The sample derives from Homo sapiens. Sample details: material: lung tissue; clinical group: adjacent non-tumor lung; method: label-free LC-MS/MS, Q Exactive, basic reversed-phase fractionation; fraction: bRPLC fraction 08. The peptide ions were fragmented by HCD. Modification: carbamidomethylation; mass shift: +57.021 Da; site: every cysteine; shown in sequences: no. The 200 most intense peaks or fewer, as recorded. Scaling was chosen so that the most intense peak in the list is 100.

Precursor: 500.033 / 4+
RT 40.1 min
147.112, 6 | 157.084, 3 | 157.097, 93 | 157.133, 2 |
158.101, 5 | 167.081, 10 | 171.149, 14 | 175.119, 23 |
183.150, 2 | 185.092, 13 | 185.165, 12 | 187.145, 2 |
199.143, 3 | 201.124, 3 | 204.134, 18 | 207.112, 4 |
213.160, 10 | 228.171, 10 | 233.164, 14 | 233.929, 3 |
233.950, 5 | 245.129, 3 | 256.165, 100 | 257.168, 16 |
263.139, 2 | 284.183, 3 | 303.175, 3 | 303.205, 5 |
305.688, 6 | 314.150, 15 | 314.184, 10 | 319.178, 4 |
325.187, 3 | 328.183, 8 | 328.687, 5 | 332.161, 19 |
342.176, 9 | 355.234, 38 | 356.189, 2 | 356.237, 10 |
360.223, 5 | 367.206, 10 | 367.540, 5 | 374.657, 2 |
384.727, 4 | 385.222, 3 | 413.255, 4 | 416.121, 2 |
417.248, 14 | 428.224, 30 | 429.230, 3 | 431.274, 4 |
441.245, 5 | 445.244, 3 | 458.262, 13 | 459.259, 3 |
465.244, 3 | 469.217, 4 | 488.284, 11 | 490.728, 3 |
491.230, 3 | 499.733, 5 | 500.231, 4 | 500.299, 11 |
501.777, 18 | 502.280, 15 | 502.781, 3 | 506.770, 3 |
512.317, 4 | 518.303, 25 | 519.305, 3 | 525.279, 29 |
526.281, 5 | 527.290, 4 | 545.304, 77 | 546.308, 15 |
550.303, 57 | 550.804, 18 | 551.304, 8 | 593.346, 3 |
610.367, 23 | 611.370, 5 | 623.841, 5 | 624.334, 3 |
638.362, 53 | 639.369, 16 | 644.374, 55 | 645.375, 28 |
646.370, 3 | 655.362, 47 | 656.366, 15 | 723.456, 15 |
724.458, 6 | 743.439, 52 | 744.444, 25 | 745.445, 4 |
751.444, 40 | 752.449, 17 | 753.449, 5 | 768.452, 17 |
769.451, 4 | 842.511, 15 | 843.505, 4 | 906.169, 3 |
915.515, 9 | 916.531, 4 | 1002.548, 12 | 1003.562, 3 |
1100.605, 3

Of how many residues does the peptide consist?
A total of 16 residues.

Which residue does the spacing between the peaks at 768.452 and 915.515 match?
Gap of 147.063 observed, consistent with residue mass 147.068 for phenylalanine (F).

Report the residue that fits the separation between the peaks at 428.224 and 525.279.
The gap equals 97.055 and corresponds to proline (P), which has a residue mass of 97.053.

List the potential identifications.
(+43.01)-IRDPILFPSFIHSQKR (near certain)

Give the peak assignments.
b1 at 157.097; b1 13C at 158.101; int. PS-H2O at 167.081; y1 at 175.119; int. PS at 185.092; int. FP at 245.129; b4(2+) at 263.139; int. FPS-H2O at 314.150; y5-H2O(2+) at 319.178; y5(2+) at 328.183; y5(2+) 13C at 328.687; int. FPS at 332.161; y9(3+) at 367.206; y9(3+) 13C at 367.540; y6(2+) at 384.727; b3 at 428.224; b3 13C at 429.230; y3 at 431.274; b7-NH3(2+) at 441.245; int. LFPS at 445.244; y7(2+) at 458.262; y8(2+) at 501.777; y8(2+) 13C at 502.280; y8(2+) 13C2 at 502.781; y4 at 518.303; y4 13C at 519.305; b4 at 525.279; b4 13C at 526.281; y9(2+) at 550.303; y9(2+) 13C at 550.804; y9(2+) 13C2 at 551.304; a5 at 610.367; a5 13C at 611.370; y10(2+) at 623.841; b5 at 638.362; b5 13C at 639.369; y5 at 655.362; y5 13C at 656.366; a6 at 723.456; a6 13C at 724.458; b6 at 751.444; b6 13C at 752.449; b6 13C2 at 753.449; y6 at 768.452; y6 13C at 769.451; y7 at 915.515; y8 at 1002.548

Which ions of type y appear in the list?
y1, y3, y4, y5, y6, y7, y8, y9 and y10.

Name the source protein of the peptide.
Catalase (CAT, P04040), residues 155 to 170.

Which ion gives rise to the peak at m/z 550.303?
m/z 550.303 is y9(2+): the last 9 residues (PSFIHSQKR), charge 2+.

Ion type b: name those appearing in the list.
b1, b3, b4, b5 and b6.